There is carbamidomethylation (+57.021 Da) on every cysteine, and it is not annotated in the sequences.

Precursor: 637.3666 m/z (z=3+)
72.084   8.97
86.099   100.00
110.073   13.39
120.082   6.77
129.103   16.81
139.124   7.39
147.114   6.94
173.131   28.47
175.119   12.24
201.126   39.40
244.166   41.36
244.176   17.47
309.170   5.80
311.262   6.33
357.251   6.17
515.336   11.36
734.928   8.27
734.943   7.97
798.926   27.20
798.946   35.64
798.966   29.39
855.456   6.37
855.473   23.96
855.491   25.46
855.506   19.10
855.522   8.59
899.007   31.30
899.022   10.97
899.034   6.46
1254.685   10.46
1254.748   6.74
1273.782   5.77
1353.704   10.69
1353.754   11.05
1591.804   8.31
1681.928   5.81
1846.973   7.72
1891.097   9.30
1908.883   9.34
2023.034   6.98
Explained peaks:
mz,ion
147.114,y1 +K
244.166,y2 +P
357.251,y3 +L
734.928,y13++
798.946,y15++ +GA
855.491,y16++ +L
899.007,y17++ +S
201.126,b2 +IS
1254.685,b12
129.103,y1-H2O
173.131,a2
86.099,imm L/I
Leading candidate: ISLGATIAELREEGLLPK, 0.90
PTMs: none; Calculated mass: 1909.0884 Da; Precursor error: -5.5 ppm; Matched intensity: 53%; Cleavages seen: 8 of 17; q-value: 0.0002; Source protein: Carbamoyl phosphate synthase large chain (carB, A0ABN8V431); Location: 871-888; Species: Streptomyces globisporus; Order taken from the database: G4-A5, T6-E12, E13-L15

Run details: This one is from Streptomyces globisporus. The sample: material: mycelium; setting: rhizosphere isolate of wild medicinal plants; medium: ISP-4 broth; time: 3 days growth; extract: intracellular proteins, tryptic digest. The proteins had been digested by trypsin. MS used: TripleTOF 5600.